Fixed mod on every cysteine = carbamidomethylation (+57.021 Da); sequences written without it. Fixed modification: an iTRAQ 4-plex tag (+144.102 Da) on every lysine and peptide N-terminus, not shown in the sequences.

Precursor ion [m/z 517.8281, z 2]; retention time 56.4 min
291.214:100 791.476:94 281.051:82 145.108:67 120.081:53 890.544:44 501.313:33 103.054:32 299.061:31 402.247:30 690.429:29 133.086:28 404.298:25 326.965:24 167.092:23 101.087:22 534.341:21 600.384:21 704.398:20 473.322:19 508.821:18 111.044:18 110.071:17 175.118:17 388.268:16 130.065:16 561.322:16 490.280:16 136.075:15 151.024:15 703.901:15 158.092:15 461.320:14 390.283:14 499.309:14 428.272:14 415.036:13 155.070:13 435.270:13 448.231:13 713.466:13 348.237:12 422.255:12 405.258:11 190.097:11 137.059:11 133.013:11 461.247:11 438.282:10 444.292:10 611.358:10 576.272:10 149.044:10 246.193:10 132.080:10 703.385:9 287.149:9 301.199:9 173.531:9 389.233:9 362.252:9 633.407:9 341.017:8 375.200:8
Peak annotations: 175.118 y1 | 435.270 y3 | 534.341 y4 | 633.407 y5 | 690.429 y6 | 791.476 y7 | 402.247 b3 | 501.313 b4 | 600.384 b5 | 713.466 b6 | 158.092 y1-17 | 473.322 a4 | 508.821 parent-18^2 | 120.081 imm F | 145.108 intact tag
First choice: VTGVVLFR (0.99)
Monoisotopic mass: 1033.6406 Da; Bonds covered: 7 of 7; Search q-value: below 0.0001; Observed mass: 1033.642 Da

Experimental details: Sample from Homo sapiens. The protease used was trypsin. The instrument was LTQ Orbitrap, and the fragmentation method was HCD.